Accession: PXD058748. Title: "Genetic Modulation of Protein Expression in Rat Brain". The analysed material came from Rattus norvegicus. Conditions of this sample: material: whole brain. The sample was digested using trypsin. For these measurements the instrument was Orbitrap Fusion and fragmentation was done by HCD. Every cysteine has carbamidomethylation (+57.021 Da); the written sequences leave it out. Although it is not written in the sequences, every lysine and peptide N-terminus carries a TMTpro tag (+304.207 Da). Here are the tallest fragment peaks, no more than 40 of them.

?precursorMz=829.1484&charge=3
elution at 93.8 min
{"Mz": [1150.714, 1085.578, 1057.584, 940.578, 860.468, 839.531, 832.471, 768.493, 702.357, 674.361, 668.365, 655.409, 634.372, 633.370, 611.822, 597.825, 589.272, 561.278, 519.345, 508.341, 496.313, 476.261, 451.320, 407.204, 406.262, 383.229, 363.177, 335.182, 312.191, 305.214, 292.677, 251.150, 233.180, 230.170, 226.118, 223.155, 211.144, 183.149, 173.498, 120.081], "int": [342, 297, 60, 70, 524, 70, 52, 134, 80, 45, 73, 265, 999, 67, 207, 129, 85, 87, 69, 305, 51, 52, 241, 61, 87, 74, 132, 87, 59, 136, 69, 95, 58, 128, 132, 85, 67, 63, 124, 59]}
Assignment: TLDPEPQHLPLTALFGK - 0.99
Elemental formula: C103[13C]14H187N23[15N]4O31 | Calculated monoisotopic mass: 2484.4237 Da | Mass error: -0.1 ppm | Explained intensity: 85% | Bonds covered: 13 of 16 | Protein match: 5'-(N(7)-methylguanosine 5'-triphospho)-[mRNA] hydrolase (Dcp1b, D3ZZJ7) | Location: 218-234 | Taxon: Rattus norvegicus | Measured neutral mass: 2484.423 Da
Marked peaks:
120.08: Imm-F
183.15: int LP-CO
211.14: int LP
223.16: int HL-CO
226.12: int PQ
251.15: int HL
305.21: cleaved tag
312.19: int PLT
363.18: int PQH
383.23: int PLTA
406.26: b1
451.32: y1
476.26: int PQHL
496.31: int PLTAL
508.34: y2
519.35: b2
589.27: int PEPQH
611.82: b8++
634.37: b3
655.41: y3
668.37: b9++
702.36: int PEPQHL
768.49: y4
832.47: a5
839.53: y5
860.47: b5
940.58: y6
1057.58: a7
1085.58: b7
1150.71: y8